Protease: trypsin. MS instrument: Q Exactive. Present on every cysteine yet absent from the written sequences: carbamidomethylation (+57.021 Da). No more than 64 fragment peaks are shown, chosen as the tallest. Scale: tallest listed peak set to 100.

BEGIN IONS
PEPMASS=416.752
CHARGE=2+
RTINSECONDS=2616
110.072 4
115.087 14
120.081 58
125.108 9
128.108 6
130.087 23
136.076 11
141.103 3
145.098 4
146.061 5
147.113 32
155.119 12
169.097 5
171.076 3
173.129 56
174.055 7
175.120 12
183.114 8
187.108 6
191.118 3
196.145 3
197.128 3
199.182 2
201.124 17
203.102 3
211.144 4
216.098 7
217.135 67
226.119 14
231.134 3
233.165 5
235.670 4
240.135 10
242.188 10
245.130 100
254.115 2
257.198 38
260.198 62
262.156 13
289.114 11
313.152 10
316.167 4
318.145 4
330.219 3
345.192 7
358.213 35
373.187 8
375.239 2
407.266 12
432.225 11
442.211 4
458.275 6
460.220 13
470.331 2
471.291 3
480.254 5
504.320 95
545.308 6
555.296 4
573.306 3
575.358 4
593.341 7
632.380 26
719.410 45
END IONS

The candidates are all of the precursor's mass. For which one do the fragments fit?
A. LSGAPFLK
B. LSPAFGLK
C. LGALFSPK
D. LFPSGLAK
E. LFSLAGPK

Option A.

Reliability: 0.99
Assigned peaks:
120.081 → immonium F
130.087 → y1-NH3
141.103 → internal-AP-CO
147.113 → y1
169.097 → internal-AP
173.129 → a2
183.114 → b2-H2O
201.124 → b2
216.098 → internal-SGA
217.135 → internal-PF-CO
226.119 → internal-GAP
240.135 → b3-H2O
242.188 → y2-H2O
245.130 → internal-PF
260.198 → y2
313.152 → internal-SGAP
316.167 → internal-APF
358.213 → internal-PFL
373.187 → internal-GAPF
407.266 → y3
504.320 → y4
545.308 → a6
555.296 → b6-H2O
573.306 → b6
575.358 → y5
632.380 → y6
719.410 → y7